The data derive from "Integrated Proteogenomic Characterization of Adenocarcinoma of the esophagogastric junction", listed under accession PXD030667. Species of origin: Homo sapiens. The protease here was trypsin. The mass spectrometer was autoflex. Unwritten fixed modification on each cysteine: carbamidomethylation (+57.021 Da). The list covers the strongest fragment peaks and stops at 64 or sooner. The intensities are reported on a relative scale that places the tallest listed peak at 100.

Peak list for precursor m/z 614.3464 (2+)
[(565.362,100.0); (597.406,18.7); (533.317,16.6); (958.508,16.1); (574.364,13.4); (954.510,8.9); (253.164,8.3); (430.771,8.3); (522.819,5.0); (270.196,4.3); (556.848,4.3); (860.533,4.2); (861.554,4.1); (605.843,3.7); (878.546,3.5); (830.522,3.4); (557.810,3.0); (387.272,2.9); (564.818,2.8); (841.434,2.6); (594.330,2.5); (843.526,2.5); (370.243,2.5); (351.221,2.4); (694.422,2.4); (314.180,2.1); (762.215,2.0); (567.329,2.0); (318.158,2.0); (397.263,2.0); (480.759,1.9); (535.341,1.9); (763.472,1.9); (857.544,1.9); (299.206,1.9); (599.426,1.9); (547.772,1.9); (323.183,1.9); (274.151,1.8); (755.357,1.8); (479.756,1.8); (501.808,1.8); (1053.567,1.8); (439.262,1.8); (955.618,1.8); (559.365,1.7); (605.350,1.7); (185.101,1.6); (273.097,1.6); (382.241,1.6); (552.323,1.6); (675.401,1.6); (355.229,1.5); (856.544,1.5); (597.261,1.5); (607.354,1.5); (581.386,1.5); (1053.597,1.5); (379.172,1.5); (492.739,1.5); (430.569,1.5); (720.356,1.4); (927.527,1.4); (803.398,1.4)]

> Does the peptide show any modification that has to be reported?
Yep: phosphorylation on S5.

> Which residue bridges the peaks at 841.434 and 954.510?
Observed 113.076, residue mass 113.084, matched to leucine or isoleucine (L/I).

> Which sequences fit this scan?
LRPPS(ph)PLLVR (0.99)

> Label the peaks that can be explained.
253.164 = b_2-NH3, 270.196 = b_2, 299.206 = y_5++, 370.243 = y_3-NH3, 382.241 = y_7-H3PO4++, 387.272 = y_3, 430.771 = y_8-H3PO4++, 479.756 = y_8++, 533.317 = b_5-H3PO4, 557.810 = y_9++, 565.362 = prec-H3PO4++, 597.406 = y_5, 605.350 = prec-H2O++, 605.843 = prec-NH3++, 763.472 = y_7-H3PO4, 841.434 = b_7, 856.544 = b_8-H3PO4, 860.533 = y_8-H3PO4, 954.510 = b_8, 955.618 = b_9-H3PO4, 958.508 = y_8, 1053.597 = b_9

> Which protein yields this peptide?
E3 ubiquitin-protein ligase DTX3L (DTX3L, Q8TDB6), residues 5 to 14.

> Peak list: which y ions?
y3, y5, y8 and y9.